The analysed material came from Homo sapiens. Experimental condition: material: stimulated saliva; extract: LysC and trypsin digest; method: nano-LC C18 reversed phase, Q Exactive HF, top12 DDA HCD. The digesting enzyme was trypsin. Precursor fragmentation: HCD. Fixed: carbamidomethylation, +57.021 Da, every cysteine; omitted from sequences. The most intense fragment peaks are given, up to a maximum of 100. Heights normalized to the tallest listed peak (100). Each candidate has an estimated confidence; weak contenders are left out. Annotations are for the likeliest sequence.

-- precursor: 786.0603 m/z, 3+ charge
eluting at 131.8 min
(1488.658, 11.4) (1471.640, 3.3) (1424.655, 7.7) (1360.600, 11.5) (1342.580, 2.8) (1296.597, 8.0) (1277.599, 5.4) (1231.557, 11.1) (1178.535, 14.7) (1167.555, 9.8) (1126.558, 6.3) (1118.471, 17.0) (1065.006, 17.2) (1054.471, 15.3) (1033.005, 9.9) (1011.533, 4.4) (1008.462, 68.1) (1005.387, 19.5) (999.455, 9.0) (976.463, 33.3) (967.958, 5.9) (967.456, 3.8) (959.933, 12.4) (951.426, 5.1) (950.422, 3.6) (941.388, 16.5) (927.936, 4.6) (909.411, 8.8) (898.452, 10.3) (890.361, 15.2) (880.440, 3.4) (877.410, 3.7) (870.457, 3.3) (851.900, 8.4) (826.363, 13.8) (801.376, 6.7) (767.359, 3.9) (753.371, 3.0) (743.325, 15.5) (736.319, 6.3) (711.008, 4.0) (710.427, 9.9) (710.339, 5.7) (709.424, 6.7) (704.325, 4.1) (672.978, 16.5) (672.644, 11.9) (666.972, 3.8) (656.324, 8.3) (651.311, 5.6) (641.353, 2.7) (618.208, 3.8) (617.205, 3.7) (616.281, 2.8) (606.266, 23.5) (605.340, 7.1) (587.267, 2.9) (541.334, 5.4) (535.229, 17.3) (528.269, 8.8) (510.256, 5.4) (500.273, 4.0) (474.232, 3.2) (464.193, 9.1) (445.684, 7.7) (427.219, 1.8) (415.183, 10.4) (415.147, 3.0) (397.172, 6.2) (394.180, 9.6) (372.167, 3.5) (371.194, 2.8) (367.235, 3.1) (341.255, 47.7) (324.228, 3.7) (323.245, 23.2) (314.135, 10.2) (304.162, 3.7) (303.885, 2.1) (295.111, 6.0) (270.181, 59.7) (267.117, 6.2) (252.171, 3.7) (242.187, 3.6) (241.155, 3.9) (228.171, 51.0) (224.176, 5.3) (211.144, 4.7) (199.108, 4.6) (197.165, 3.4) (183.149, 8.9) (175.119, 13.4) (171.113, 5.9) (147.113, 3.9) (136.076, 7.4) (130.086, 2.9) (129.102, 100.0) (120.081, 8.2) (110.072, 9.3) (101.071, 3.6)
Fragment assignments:
175.12 → y1 +R
304.16 → y2 +E
464.19 → y3 +C
535.23 → y4 +A
606.27 → y5 +A
743.33 → y6 +H
372.17 → y6^2+
890.36 → y7 +M(+15.99)
445.68 → y7^2+
1005.39 → y8 +D
1118.47 → y9 +L
1231.56 → y10 +L
616.28 → y10^2+
1360.60 → y11 +E
1488.66 → y12 +Q
801.38 → y13^2+ +L
851.90 → y14^2+ +T
909.41 → y15^2+ +D
959.93 → y16^2+ +T
1008.46 → y17^2+ +P
672.64 → y17^3+
1065.01 → y18^2+ +L
710.34 → y18^3+
228.17 → b2 +VK
341.26 → b3 +L
270.18 → b5^2+ +PT
826.36 → y7-64
941.39 → y8-64
1054.47 → y9-64
1167.56 → y10-64
1296.60 → y11-64
1342.58 → y11-18
1424.66 → y12-64
1471.64 → y12-17
736.32 → y12-17^2+
877.41 → y15-64^2+
927.94 → y16-64^2+
951.43 → y16-17^2+
976.46 → y17-64^2+
999.46 → y17-18^2+
1033.01 → y18-64^2+
211.14 → b2-17
323.25 → b3-18
324.23 → b3-17
171.11 → int(PT-28)
199.11 → int(PT)
242.19 → int(KL)
314.14 → int(PTD)
371.19 → int(LQE)
415.18 → int(PTDT)
427.22 → int(LPTD)
528.27 → int(PTDTL)
656.32 → int(PTDTLQ)
101.07 → imm. Q
110.07 → imm. H
672.98 → y17^3+ isotope
Sequences that fit:
1. VKLPTDTLQELLDM(+15.99)HAACER | 99%
Chemical formula: C99H166N28O34S2
Monoisotopic mass: 2355.1563 Da
Error: +1.2 ppm
Bond coverage: 18 of 19
Source protein: Guanylate-binding protein 6 (GBP6, Q6ZN66)
Location: 342-361
Species: Homo sapiens